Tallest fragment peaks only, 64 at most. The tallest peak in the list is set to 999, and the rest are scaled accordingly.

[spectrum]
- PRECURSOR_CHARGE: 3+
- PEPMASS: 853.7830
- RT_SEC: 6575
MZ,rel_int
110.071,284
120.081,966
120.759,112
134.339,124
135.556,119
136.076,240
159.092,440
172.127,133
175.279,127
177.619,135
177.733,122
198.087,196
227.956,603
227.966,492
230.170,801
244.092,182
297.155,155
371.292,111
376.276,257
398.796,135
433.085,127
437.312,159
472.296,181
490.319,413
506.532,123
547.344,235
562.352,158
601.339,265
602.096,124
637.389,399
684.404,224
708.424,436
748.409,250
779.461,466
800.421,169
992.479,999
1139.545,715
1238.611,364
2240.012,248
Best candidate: (+229.16)-IEEFEDFVQSVDIAAFNK(+229.16) (0.99)
Mods: a TMT 6/10/11-plex tag on the N-terminus and a TMT 6/10/11-plex tag on K18
Molecular formula: C112[13C]8H181N23[15N]2O36
Calculated monoisotopic mass: 2558.3310 Da
Cleavages seen: 11 of 17
Species: Drosophila melanogaster
Residues the ladder does not order: I1-E2, E5-D6, Q9-I13
Peaks accounted for: 120.08 (immonium F), 230.17 (tag ion), 376.28 (y1), 472.30 (b2), 490.32 (y2), 601.34 (b3), 637.39 (y3), 708.42 (y4), 748.41 (b4), 779.46 (y5), 992.48 (b6), 1139.55 (b7), 1238.61 (b8)

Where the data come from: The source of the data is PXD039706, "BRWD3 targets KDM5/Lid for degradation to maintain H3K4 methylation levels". The sample material stems from Drosophila melanogaster. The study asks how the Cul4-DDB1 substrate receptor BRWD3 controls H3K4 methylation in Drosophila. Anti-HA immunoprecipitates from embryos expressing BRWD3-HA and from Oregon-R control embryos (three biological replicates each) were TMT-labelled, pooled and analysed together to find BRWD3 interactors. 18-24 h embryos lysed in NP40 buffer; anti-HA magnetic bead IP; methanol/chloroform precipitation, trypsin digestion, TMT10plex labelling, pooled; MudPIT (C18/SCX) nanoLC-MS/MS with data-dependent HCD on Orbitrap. The proteins were cleaved with trypsin. For these measurements the instrument was Orbitrap Fusion and fragmentation was done by HCD.